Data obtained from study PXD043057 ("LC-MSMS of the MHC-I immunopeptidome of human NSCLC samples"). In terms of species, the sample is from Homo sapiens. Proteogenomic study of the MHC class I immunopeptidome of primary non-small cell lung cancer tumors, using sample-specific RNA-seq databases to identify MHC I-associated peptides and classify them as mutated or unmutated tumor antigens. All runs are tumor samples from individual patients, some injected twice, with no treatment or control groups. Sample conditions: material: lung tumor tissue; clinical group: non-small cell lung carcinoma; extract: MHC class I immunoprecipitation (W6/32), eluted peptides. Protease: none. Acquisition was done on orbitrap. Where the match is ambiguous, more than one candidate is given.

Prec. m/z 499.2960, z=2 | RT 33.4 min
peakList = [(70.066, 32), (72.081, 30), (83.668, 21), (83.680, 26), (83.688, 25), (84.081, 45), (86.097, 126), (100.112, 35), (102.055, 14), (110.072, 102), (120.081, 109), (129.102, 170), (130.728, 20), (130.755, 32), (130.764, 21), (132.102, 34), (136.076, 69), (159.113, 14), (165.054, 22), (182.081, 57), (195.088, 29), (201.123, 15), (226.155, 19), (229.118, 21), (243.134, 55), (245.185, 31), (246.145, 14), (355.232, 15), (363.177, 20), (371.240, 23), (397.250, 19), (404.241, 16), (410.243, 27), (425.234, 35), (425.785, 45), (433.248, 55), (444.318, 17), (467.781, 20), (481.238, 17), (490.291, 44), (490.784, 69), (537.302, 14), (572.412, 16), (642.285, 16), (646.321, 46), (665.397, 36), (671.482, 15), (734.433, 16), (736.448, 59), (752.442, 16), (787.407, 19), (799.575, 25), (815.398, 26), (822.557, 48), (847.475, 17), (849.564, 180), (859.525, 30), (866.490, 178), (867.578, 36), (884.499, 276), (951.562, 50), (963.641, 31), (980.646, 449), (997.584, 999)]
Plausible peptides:
- FGKKKYNL | 99%
Elemental formula: C48H76N12O11 | Theoretical neutral mass: 996.5757 Da | Error: +1.8 ppm | Matched intensity: 44% | Bonds covered: 5 of 7 | Taxon: Homo sapiens | Order not shown by the fragments: F1-G2, K5-Y6
Identified fragments: 84.081 (imm(K-NH3)) | 86.097 (imm(L/I)) | 120.081 (imm(F)) | 132.102 (y1) | 136.076 (imm(Y)) | 229.118 (y2-NH3) | 246.145 (y2) | 397.250 (y6 2+) | 425.234 (b7-NH3 2+) | 490.291 (prec-H2O 2+) | 490.784 (prec-NH3 2+) | 537.302 (y4) | 665.397 (y5) | 734.433 (b6-H2O) | 752.442 (b6) | 866.490 (b7) | 997.584 (prec)